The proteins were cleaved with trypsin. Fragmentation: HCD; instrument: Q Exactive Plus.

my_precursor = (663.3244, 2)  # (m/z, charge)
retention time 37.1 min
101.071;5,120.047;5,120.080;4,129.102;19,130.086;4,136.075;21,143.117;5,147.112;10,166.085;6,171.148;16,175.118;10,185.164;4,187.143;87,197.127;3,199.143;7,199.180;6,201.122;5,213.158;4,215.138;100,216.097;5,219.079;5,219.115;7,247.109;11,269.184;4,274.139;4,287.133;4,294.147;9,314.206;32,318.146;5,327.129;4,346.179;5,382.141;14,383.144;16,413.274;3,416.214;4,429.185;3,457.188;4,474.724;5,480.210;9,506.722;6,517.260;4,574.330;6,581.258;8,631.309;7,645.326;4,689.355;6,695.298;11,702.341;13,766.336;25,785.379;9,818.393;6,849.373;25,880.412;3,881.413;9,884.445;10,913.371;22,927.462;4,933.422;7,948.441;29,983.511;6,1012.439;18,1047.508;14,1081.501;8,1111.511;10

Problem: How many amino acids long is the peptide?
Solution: Residue count: 12.

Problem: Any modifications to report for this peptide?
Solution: Yes, namely oxidation on M5 and oxidation on M11.

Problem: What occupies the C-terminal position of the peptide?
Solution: Lysine [K].

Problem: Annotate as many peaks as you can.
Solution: 147.112 y1 +K; 294.147 y2 +M(+15.99); 480.210 y4 +GE; 581.258 y5 +T; 695.298 y6 +N; 766.336 y7 +A; 913.371 y8 +M(+15.99); 457.188 y8^2+; 1012.439 y9 +V; 506.722 y9^2+; 1111.511 y10 +V; 215.138 b2 +TL; 314.206 b3 +V; 413.274 b4 +V; 129.102 y1-18; 130.086 y1-17; 416.214 y4-64; 517.260 y5-64; 702.341 y7-64; 849.373 y8-64; 948.441 y9-64; 474.724 y9-64^2+; 1047.508 y10-64; 197.127 b2-18; 187.143 a2; 171.148 internal VV-28; 185.164 internal LV-28; 199.143 internal VV; 213.158 internal LV; 216.097 internal NT; 219.079 internal M(+15.99)A; 219.115 internal VM(+15.99)-28; 247.109 internal VM(+15.99); 287.133 internal ANT; 318.146 internal VM(+15.99)A; 346.179 internal VVM(+15.99)

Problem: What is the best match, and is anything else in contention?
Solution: TLVVM(+15.99)ANTGEM(+15.99)K, probability 0.99

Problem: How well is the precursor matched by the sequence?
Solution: Against the calculated m/z of 663.3256, the error is -1.8 ppm.